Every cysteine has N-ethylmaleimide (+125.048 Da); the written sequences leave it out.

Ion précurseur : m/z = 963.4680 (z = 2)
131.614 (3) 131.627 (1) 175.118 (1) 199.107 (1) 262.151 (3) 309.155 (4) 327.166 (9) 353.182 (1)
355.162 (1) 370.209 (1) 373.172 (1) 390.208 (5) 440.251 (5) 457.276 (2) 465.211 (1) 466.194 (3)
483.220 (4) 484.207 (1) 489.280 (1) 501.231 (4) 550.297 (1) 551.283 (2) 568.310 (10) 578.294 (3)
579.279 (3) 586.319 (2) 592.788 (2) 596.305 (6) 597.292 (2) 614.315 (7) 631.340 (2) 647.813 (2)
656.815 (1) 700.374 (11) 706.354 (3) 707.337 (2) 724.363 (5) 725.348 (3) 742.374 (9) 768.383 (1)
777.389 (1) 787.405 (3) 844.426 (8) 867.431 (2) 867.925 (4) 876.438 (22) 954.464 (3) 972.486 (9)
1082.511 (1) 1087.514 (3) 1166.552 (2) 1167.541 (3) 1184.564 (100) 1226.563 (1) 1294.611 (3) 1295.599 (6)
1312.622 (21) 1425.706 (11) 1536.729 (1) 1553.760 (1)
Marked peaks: 175.12 is y1; 199.11 is internal PT; 262.15 is y2; 309.16 is internal PTQ-H2O; 327.17 is internal PTQ; 355.16 is b4-H2O; 370.21 is internal QLQ; 373.17 is b4; 390.21 is y3; 440.25 is internal PTQL; 483.22 is b5-H2O; 484.21 is b5-NH3; 489.28 is y4; 501.23 is b5; 568.31 is internal PTQLQ; 586.32 is a6; 592.79 is y11^2; 596.31 is b6-H2O; 597.29 is b6-NH3; 614.32 is b6; 647.81 is y12-H2O^2; 656.82 is y12^2; 700.37 is y6; 724.36 is b7-H2O; 725.35 is b7-NH3; 742.37 is b7; 768.38 is y14-H2O^2; 777.39 is y14^2; 787.41 is y7; 844.43 is y8; 867.43 is y16-H2O^2; 867.93 is y16-NH3^2; 876.44 is y16^2; 972.49 is y9; 1082.51 is b10; 1087.51 is y10; 1166.55 is y11-H2O; 1167.54 is y11-NH3; 1184.56 is y11; 1226.56 is b12; 1294.61 is y12-H2O; 1295.60 is y12-NH3; 1312.62 is y12; 1425.71 is y13; 1536.73 is b15; 1553.76 is y14
Hits:
1. SSPTQLQPDQGSPNVQSR | firm, 99%
PTMs: none; Molecular formula: C78H128N26O31; Matched intensity: 91%; Cleavages seen: 14 of 17; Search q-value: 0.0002; From protein: BY PROTMAP: gi|342319977|gb|EGU11922.1| putative Telomere maintenance protein [Rhodotorula glutinis ATCC 204091] (FGENESH: predicted gene_9.99, A0A0K3CJQ7); Protein positions: 254-271; Order taken from the database: P3-T4, P13-N14

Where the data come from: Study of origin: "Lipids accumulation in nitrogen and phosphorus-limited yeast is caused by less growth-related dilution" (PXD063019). Species in the dataset: Yarrowia lipolytica and Rhodotorula toruloides. Sample details: strain: IFO0880; material: cells; method: label-free data-dependent acquisition, Orbitrap Fusion Lumos. Protease used: trypsin. Fragmented using HCD.